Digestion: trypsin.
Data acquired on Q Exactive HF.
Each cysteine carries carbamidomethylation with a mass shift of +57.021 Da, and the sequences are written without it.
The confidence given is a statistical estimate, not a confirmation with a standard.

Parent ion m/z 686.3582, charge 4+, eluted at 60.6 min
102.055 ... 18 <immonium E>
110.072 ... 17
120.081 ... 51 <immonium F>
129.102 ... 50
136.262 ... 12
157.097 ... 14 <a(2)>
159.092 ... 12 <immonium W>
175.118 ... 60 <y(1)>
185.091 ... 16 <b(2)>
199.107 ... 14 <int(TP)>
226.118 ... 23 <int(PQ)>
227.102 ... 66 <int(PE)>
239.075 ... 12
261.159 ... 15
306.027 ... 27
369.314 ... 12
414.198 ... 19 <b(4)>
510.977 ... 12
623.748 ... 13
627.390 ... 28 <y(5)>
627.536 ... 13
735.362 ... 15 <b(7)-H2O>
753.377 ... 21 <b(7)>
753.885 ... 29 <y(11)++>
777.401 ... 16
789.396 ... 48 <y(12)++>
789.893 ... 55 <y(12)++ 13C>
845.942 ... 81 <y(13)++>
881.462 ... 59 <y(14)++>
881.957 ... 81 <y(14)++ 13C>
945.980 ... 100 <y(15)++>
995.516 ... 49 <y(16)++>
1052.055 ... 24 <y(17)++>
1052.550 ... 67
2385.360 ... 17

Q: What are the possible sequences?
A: SPQTPELVEALAFREWTCPNLKR (0.99)

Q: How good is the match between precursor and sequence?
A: The m/z calculates to 686.3563, so the error is +2.8 ppm.